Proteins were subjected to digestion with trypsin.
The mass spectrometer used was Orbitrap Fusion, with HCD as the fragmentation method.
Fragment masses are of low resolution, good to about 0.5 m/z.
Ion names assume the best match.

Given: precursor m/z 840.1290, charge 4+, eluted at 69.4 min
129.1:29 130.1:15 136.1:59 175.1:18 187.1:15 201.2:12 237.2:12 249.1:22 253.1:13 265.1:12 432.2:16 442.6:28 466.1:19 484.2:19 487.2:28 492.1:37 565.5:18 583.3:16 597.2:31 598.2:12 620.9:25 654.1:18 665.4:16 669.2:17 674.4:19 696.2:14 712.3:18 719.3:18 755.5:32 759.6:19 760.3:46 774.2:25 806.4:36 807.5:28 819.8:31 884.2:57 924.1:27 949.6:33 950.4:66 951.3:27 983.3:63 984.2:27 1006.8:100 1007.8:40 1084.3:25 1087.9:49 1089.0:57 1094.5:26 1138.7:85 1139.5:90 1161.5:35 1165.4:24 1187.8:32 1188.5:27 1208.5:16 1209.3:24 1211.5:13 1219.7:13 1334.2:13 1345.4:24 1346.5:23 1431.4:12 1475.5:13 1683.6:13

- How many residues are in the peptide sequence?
  It has 29 residues.

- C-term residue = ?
  R = arginine.

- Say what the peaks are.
  136.1  imm. Y
175.1  y1
442.6  b8++
466.1  y4
487.2  b4
492.1  b9++
597.2  y5
598.2  y5 13C
759.6  y19+++
760.3  y6
774.2  b14++
806.4  y13++
884.2  b8
950.4  y16++
983.3  b9
984.2  b9 13C
1006.8  b18++ or y17++
1087.9  y18++
1138.7  y19++
1161.5  b21++
1165.4  b11-H2O
1187.8  y20++
1208.5  y10
1345.4  y11
1475.5  b26++

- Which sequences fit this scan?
  SFHDPNGEVVTYISEAHEHDGYLYMGSFR
Probability correct: 99%